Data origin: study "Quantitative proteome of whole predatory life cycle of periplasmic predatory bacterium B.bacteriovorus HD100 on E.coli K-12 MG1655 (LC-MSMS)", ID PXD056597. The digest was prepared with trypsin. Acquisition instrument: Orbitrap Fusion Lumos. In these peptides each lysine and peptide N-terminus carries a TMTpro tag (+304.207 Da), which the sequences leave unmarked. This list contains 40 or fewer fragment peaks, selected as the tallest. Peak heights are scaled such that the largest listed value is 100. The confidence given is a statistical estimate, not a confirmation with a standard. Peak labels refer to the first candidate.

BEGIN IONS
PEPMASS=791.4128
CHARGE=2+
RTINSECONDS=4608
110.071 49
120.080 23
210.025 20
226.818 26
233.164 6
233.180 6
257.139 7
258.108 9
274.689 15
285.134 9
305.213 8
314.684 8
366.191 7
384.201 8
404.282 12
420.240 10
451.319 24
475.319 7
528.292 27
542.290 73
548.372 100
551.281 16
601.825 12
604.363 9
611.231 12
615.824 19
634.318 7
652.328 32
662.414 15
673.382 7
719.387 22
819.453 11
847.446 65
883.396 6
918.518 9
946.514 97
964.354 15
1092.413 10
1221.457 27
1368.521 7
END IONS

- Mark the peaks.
  404.282 b1 +V; 475.319 b2 +A; 604.363 b3 +E; 719.387 b4 +D; 847.446 b5 +Q; 946.514 b6 +V; 542.290 b7^2 +H; 615.824 b8^2 +F; 819.453 a5; 918.518 a6; 257.139 int. HF-CO; 285.134 int. HF; 384.201 int. VHF; 110.071 immonium H; 120.080 immonium F; 305.213 cleaved tag

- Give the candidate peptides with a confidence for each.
  1. VAEDQVHFVSF (0.98)

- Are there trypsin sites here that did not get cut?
  No site was missed.

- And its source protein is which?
  Osmotically inducible protein OsmC (yhfA, Q6MNU5), residues 138 to 148.

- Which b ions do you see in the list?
  b1, b2, b3, b4, b5, b6, b7 and b8.